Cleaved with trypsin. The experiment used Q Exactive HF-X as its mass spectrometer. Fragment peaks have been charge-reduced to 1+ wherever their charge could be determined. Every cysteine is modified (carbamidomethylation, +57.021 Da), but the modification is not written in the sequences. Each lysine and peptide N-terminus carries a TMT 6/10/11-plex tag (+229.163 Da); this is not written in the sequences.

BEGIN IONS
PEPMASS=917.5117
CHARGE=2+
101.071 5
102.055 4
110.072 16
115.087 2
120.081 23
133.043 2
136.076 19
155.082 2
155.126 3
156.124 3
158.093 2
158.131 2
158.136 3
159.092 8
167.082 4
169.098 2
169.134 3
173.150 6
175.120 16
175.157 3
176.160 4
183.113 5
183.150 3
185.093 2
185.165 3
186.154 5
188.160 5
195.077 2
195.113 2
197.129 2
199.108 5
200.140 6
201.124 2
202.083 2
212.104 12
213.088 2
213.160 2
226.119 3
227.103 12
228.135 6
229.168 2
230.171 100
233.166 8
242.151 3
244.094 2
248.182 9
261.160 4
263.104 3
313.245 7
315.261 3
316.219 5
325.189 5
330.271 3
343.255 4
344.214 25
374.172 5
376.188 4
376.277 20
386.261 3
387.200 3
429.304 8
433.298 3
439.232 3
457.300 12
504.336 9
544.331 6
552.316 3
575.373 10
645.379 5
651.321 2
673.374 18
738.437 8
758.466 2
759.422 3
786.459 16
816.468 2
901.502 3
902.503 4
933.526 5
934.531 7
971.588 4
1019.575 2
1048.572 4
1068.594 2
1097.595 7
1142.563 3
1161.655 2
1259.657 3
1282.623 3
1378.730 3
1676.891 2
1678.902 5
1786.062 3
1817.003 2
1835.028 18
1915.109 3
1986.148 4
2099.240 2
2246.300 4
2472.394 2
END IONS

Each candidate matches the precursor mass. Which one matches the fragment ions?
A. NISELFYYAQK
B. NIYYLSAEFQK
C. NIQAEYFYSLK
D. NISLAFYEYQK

Which one? A, NISELFYYAQK.

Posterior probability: 99%
Peaks accounted for: immonium Q (101.071); immonium E (102.055); immonium F (120.081); immonium Y (136.076); whole tag (230.171); a1 (316.219); b1 (344.214); y1 (376.277); a2 (429.304); b2 (457.300); y2 (504.336); b3 (544.331); y3 (575.373); a4 (645.379); b4 (673.374); y4 (738.437); a5 (758.466); b5 (786.459); y5 (901.502); b6 (933.526); y6 (1048.572); y7 (1161.655); b8 (1259.657)